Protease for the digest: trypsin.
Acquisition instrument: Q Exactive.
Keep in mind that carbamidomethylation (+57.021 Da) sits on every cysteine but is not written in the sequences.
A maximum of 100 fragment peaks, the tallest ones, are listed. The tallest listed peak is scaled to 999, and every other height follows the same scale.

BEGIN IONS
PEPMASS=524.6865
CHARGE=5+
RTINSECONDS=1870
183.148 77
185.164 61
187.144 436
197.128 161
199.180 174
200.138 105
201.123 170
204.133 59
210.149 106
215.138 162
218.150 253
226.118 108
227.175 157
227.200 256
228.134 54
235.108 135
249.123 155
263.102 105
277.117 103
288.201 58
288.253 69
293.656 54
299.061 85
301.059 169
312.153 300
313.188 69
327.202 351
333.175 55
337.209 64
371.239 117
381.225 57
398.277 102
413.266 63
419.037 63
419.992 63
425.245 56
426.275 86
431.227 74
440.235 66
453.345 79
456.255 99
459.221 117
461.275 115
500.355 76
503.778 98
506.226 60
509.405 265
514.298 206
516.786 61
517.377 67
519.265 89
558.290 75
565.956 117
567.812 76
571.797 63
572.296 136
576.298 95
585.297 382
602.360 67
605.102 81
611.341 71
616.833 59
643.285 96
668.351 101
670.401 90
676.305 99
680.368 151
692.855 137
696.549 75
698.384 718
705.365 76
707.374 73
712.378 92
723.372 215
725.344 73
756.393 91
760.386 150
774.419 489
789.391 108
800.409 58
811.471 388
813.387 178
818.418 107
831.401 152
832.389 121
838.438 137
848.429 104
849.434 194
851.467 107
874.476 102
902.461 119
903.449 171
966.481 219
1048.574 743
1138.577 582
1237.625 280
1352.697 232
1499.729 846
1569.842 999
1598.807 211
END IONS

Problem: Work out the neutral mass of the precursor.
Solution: 2618.396 Da. Working: subtract the proton mass 1.00728 from the m/z, then multiply by 5.

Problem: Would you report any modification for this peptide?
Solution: None to report.

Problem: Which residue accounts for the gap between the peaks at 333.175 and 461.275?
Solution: The two peaks differ by 128.100; this matches lysine (K), residue mass 128.095.

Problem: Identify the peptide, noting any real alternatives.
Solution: KNNVELILPVDFVTADKFDKDAK 0.99

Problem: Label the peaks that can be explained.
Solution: 1499.73 y13 | 698.38 b6 | 1138.58 y10 | 811.47 b7 | 585.30 b5 | 312.15 internal PVD | 1237.63 y11 | 218.15 y2 | 966.48 y8 | 723.37 y6 | 1598.81 y14 | 201.12 y2-NH3 | 680.37 b6-H2O | 692.86 y12++ | 459.22 internal PVDF | 565.96 y15+++ | 461.28 y4 | 226.12 b2-NH3 | 851.47 y7 | 200.14 y2-H2O | 848.43 y15++ | 456.26 b4 | 576.30 y5 | 519.27 y9++ | 705.37 y6-H2O | 558.29 y5-H2O | 506.23 internal DKFD | 333.18 y3

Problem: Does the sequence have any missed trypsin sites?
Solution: Count: 3. Location: after K1, K17 and K20.

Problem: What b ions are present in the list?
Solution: b4, b5, b6 and b7.

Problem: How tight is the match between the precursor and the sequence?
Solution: We calculate m/z 524.6864, so the error is +0.2 ppm.